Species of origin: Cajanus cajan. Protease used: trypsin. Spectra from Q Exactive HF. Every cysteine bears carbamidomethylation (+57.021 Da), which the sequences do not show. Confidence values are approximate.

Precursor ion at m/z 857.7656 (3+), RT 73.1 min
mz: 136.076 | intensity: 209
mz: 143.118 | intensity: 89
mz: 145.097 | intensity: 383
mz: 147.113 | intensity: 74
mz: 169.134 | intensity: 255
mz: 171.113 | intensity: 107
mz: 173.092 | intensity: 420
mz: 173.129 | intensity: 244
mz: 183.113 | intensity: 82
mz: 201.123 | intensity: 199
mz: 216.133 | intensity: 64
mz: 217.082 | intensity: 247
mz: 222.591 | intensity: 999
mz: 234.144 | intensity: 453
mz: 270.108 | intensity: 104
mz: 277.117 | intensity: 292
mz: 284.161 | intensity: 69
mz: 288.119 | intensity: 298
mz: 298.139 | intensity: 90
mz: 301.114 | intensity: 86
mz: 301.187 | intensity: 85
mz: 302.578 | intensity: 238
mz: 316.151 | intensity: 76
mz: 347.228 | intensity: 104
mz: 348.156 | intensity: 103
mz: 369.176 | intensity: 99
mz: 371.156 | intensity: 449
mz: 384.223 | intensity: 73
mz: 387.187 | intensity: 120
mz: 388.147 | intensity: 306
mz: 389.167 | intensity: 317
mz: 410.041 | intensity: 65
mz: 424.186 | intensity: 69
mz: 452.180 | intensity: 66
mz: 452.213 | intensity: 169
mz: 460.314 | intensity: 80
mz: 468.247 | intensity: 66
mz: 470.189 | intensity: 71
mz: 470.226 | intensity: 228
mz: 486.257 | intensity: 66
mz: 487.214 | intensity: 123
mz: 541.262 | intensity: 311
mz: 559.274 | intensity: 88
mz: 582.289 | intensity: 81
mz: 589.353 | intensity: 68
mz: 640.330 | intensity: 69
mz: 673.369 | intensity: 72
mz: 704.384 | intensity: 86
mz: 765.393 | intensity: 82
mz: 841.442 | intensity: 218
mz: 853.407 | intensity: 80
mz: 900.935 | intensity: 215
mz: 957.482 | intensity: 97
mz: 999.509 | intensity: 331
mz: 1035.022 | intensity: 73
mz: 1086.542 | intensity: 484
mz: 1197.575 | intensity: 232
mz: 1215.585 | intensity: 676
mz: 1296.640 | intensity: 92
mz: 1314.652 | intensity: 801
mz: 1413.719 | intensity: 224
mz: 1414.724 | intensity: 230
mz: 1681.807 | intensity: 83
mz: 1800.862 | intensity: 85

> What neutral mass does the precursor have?
First m/z − 1.00728, then × 3: 2570.275 Da.

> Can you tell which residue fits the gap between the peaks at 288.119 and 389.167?
The spacing comes out at 101.048. That corresponds to threonine (T), residue mass 101.048.

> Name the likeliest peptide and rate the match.
- TADTVAVISDGQVVESGTHDELLSK 99%

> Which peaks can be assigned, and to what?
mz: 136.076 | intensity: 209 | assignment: unknown
mz: 143.118 | intensity: 89 | assignment: VA-CO internal
mz: 145.097 | intensity: 383 | assignment: a2
mz: 147.113 | intensity: 74 | assignment: y1
mz: 169.134 | intensity: 255 | assignment: unknown
mz: 171.113 | intensity: 107 | assignment: VA internal
mz: 173.092 | intensity: 420 | assignment: b2
mz: 173.129 | intensity: 244 | assignment: TV-CO internal
mz: 183.113 | intensity: 82 | assignment: TV-H2O internal
mz: 201.123 | intensity: 199 | assignment: TV internal
mz: 216.133 | intensity: 64 | assignment: y2-H2O
mz: 217.082 | intensity: 247 | assignment: DT internal
mz: 222.591 | intensity: 999 | assignment: unknown
mz: 234.144 | intensity: 453 | assignment: y2
mz: 270.108 | intensity: 104 | assignment: b3-H2O
mz: 277.117 | intensity: 292 | assignment: unknown
mz: 284.161 | intensity: 69 | assignment: unknown
mz: 288.119 | intensity: 298 | assignment: b3
mz: 298.139 | intensity: 90 | assignment: DTV-H2O internal
mz: 301.114 | intensity: 86 | assignment: DGQ internal
mz: 301.187 | intensity: 85 | assignment: unknown
mz: 302.578 | intensity: 238 | assignment: unknown
mz: 316.151 | intensity: 76 | assignment: DTV internal
mz: 347.228 | intensity: 104 | assignment: y3
mz: 348.156 | intensity: 103 | assignment: unknown
mz: 369.176 | intensity: 99 | assignment: unknown
mz: 371.156 | intensity: 449 | assignment: b4-H2O
mz: 384.223 | intensity: 73 | assignment: GQVV internal
mz: 387.187 | intensity: 120 | assignment: ADTV internal
mz: 388.147 | intensity: 306 | assignment: SDGQ internal
mz: 389.167 | intensity: 317 | assignment: b4
mz: 410.041 | intensity: 65 | assignment: unknown
mz: 424.186 | intensity: 69 | assignment: unknown
mz: 452.180 | intensity: 66 | assignment: unknown
mz: 452.213 | intensity: 169 | assignment: unknown
mz: 460.314 | intensity: 80 | assignment: y4
mz: 468.247 | intensity: 66 | assignment: unknown
mz: 470.189 | intensity: 71 | assignment: unknown
mz: 470.226 | intensity: 228 | assignment: b5-H2O
mz: 486.257 | intensity: 66 | assignment: unknown
mz: 487.214 | intensity: 123 | assignment: unknown
mz: 541.262 | intensity: 311 | assignment: b6-H2O
mz: 559.274 | intensity: 88 | assignment: b6
mz: 582.289 | intensity: 81 | assignment: unknown
mz: 589.353 | intensity: 68 | assignment: y5
mz: 640.330 | intensity: 69 | assignment: b7-H2O
mz: 673.369 | intensity: 72 | assignment: unknown
mz: 704.384 | intensity: 86 | assignment: y6
mz: 765.393 | intensity: 82 | assignment: unknown
mz: 841.442 | intensity: 218 | assignment: y7
mz: 853.407 | intensity: 80 | assignment: unknown
mz: 900.935 | intensity: 215 | assignment: y17++
mz: 957.482 | intensity: 97 | assignment: y18++
mz: 999.509 | intensity: 331 | assignment: y9
mz: 1035.022 | intensity: 73 | assignment: unknown
mz: 1086.542 | intensity: 484 | assignment: y10
mz: 1197.575 | intensity: 232 | assignment: y11-H2O
mz: 1215.585 | intensity: 676 | assignment: y11
mz: 1296.640 | intensity: 92 | assignment: y12-H2O
mz: 1314.652 | intensity: 801 | assignment: y12
mz: 1413.719 | intensity: 224 | assignment: y13
mz: 1414.724 | intensity: 230 | assignment: y13 isotope
mz: 1681.807 | intensity: 83 | assignment: unknown
mz: 1800.862 | intensity: 85 | assignment: y17

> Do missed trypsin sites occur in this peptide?
None.

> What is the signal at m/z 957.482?
The peak at m/z 957.482 is assigned to y18++, which represents the last 18 residues (ISDGQVVESGTHDELLSK), charge 2+.